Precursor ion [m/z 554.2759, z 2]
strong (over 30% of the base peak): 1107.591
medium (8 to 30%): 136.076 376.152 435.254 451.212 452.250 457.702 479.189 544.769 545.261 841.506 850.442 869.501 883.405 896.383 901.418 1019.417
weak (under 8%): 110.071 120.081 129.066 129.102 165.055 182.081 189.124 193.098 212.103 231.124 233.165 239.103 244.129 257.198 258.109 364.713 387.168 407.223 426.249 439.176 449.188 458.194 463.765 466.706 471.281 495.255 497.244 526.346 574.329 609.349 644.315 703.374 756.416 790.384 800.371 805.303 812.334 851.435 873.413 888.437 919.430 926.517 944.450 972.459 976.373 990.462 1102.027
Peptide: EQFERQTAV
ID confidence: confident
PTMs: none
Chemical formula: C47H74N14O17
Theoretical neutral mass: 1106.5356 Da
Precursor error: +1.5 ppm
Explained intensity: 15%
Backbone bonds with an ion: 5 of 8
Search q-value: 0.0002
Protein: Keratin, type I cytoskeletal 20 (KRT20, P35900)
Protein's organism: Homo sapiens
Neutral mass: 1106.537 Da
Peak annotations:
y7: 850.442
b7-H2O: 901.418
b7-H2O²⁺: 451.212
immonium F: 120.081
b8-H2O: 972.459
y6: 703.374
y5: 574.329
y2: 189.124
b8: 990.462
b2: 258.109
b6-H2O: 800.371
b7: 919.430
b3-H2O: 387.168
Probably co-isolated: KKHSQFIGY (2+, m/z 554.30): y1 182.081, y2 239.103, b2 257.198, b5 609.349, b6 756.416, b7 869.501, b8 926.517

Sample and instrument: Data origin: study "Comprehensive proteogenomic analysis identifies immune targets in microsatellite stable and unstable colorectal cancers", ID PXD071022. Material from Homo sapiens was analysed. The peptides under study were measured in the absence of a protease digestion step. Spectrometer: Orbitrap Ascend.